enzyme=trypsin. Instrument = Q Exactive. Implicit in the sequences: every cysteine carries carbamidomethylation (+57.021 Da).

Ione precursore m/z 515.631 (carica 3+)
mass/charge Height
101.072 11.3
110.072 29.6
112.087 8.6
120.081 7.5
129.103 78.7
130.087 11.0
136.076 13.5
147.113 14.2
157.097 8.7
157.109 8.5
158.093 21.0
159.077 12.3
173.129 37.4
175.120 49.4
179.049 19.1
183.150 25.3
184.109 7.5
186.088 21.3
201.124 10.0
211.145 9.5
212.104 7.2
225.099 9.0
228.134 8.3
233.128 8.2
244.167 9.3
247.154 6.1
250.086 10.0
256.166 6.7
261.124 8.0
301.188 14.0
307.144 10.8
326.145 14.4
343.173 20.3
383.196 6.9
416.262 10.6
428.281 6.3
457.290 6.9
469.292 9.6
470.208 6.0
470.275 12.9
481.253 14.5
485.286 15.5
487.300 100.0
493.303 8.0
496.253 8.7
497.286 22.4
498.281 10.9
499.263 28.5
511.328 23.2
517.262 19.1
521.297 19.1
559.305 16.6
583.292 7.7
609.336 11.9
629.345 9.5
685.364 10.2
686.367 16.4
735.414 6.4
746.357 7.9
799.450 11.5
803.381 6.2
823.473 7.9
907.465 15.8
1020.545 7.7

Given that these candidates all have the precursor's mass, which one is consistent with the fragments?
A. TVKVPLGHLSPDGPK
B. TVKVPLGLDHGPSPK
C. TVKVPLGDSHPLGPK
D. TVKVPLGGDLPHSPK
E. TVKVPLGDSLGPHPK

Which one? C, TVKVPLGDSHPLGPK.

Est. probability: 0.99
Explained peaks: imm(H) 110.07; y1-H2O 129.10; y1-NH3 130.09; y1 147.11; a2 173.13; b2 201.12; y2 244.17; y5++ 256.17; y3 301.19; internal PLGD 383.20; y5 511.33; y11++ 559.31; y7 735.41; y9 907.47; y10 1020.55